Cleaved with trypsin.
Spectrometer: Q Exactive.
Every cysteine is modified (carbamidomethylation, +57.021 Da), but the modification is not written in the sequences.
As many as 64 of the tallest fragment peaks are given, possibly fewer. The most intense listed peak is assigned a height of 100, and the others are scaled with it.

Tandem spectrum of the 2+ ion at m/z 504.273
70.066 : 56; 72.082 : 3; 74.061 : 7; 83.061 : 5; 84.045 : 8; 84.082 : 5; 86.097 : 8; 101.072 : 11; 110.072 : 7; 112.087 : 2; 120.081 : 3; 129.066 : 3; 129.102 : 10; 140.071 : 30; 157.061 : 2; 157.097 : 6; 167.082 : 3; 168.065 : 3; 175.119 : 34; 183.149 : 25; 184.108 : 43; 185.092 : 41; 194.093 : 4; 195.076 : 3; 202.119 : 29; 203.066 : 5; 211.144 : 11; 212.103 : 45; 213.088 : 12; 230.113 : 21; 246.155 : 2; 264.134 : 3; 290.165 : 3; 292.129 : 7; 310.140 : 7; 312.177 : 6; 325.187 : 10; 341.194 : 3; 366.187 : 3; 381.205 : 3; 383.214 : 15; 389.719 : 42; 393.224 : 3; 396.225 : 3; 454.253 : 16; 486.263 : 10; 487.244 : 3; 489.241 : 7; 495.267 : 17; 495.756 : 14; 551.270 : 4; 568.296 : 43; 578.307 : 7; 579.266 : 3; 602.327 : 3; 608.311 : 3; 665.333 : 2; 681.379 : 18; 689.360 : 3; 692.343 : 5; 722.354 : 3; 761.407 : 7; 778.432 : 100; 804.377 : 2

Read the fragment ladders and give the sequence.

The precursor m/z of 504.273 at charge 2+ translates to a neutral mass of 1006.531 Da.

y ladder, read from the C-terminal end, beginning with water plus a proton (19.018):
y1 175.119: +156.101 = R
y2 312.177: +137.058 = H
y3 383.214: +71.037 = A
y4 454.253: +71.039 = A
y5 568.296: +114.043 = N
y6 681.379: +113.083 = L/I
y7 778.432: +97.053 = P
Going from the last y ion to the whole peptide (MH+): 229.11 = a gap that fits Q + T (order open)

Partial sequence: [229.11 Da]PLNAAHR. I and L are not distinguished.

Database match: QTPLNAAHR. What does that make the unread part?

QT weighs 229.106, for the gap of 229.11.
The whole peptide comes to 1006.531 Da, against 1006.531 measured.

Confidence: 99%
Assigned peaks: 70.066 is P immonium, 74.061 is T immonium, 84.045 is Q-NH3 immonium, 86.097 is L/I immonium, 101.072 is a1, 110.072 is H immonium, 112.087 is R-NH3 immonium, 175.119 is y1, 183.149 is internal-PL-CO, 202.119 is a2, 211.144 is internal-PL, 212.103 is b2-H2O, 213.088 is b2-NH3, 230.113 is b2, 310.140 is b3-NH3, 312.177 is y2, 325.187 is internal-PLN, 341.194 is y6++, 366.187 is y3-NH3, 381.205 is y7-NH3++, 383.214 is y3, 389.719 is y7++, 396.225 is internal-PLNA, 454.253 is y4, 495.267 is precursor-H2O++, 495.756 is precursor-NH3++, 551.270 is y5-NH3, 568.296 is y5, 681.379 is y6, 761.407 is y7-NH3, 778.432 is y7
Probably co-isolated: QTGGSGQFAR (2+), giving 246.155 is y2, 393.224 is y3, 578.307 is y5, 665.333 is y6, 722.354 is y7